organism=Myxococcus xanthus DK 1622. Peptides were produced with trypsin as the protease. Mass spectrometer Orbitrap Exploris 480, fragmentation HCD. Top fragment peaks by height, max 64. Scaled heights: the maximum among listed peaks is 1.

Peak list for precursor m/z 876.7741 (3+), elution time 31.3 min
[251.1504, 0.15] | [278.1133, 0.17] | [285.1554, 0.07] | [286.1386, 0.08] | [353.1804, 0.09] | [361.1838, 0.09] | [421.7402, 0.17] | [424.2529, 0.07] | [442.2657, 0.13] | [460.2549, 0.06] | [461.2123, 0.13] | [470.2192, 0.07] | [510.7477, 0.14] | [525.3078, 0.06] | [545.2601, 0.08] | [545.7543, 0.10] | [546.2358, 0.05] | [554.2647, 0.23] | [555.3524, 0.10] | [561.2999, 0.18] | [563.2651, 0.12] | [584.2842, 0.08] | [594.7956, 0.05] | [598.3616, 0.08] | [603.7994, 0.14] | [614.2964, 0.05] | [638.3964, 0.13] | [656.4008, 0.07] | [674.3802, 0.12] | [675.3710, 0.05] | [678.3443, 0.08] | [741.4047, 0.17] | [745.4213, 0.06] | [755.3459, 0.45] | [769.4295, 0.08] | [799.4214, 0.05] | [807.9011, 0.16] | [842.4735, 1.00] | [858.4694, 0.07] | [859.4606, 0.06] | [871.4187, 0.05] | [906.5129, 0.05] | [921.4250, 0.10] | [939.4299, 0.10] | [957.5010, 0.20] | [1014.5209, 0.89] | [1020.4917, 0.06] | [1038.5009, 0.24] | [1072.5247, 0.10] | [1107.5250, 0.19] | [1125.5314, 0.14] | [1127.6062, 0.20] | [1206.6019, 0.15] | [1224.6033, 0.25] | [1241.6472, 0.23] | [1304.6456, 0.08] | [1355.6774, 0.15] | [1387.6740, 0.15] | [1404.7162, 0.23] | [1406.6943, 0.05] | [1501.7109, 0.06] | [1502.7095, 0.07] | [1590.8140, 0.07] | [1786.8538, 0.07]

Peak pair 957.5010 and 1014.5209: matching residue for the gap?
Gap: 57.0199 | Match: glycine (G) | Residue mass: 57.0215

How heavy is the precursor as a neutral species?
Applying (m/z − 1.00728) × 3 yields 2627.300 Da.

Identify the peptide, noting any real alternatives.
1. HLFGEGNPSVSVYNLGDPALTVDAR: very high

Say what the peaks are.
y8 842.4735 | y10 1014.5209 | b7 755.3459 | b12 1224.6033 | b10 1038.5009 | y13 1404.7162 | b11-H2O 2+ 554.2647 | y12 1241.6472 | y11 1127.6062 | y9 957.5010 | b11-H2O 1107.5250 | y5 561.2999 | y8 2+ 421.7402 | int YN 278.1133 | b15 2+ 807.9011 | b2 251.1504 | b13 1387.6740 | b12-H2O 1206.6019 | b12-H2O 2+ 603.7994 | b11 1125.5314 | b10-H2O 2+ 510.7477 | b9-H2O 2+ 461.2123 | b11 2+ 563.2651 | y6 674.3802 | b9-H2O 921.4250 | b9 939.4299 | y3 361.1838 | int LGD 286.1386 | b5 584.2842 | b17 1786.8538 | y15 1590.8140 | b9 2+ 470.2192 | int NLG 285.1554 | b14 iso1 1502.7095 | b10-H2O 1020.4917 | y4 460.2549 | y7 745.4213 | b14 1501.7109

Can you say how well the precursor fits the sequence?
The mass error is +0.9 ppm, as the calculated m/z is 876.7733.